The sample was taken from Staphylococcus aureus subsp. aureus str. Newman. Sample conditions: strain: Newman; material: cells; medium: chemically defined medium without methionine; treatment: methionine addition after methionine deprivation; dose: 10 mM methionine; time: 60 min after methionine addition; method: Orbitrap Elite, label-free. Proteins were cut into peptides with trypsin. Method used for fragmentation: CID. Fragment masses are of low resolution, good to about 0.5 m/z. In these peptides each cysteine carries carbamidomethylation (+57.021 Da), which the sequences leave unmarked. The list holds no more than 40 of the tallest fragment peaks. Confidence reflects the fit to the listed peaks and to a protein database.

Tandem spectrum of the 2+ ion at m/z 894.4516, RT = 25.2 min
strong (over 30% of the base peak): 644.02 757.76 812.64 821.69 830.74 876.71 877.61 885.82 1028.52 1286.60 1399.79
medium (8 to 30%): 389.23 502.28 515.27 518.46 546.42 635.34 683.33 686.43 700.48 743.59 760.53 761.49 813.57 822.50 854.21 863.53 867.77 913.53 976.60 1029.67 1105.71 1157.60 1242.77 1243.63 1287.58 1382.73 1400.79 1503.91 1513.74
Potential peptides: {"RELFHETDEEINKK": "99%"}
Chemical formula: C77H122N22O27 | Monoisotopic mass: 1786.8850 Da | Precursor error: +2.1 ppm | Backbone bonds with an ion: 10 of 13 | Measured neutral mass: 1786.889 Da | Order not fixed by the main ion series: R1-F4
Fragment assignments: 389.23 = y3, 502.28 = y4, 518.46 = a4, 546.42 = b4, 644.02 = b10++, 683.33 = b5, 686.43 = y11-H2O++, 700.48 = b11++, 757.76 = b12++, 760.53 = y6, 761.49 = y6 iso1, 812.64 = b6 or b13-H2O++, 821.69 = b13++, 885.82 = precursor-H2O++, 913.53 = b7, 976.60 = y8, 1028.52 = b8, 1029.67 = b8 iso1, 1105.71 = y9, 1157.60 = b9, 1242.77 = y10, 1243.63 = y10 iso1, 1286.60 = b10, 1287.58 = b10 iso1, 1382.73 = b11-NH3, 1399.79 = b11, 1400.79 = b11 iso1, 1513.74 = b12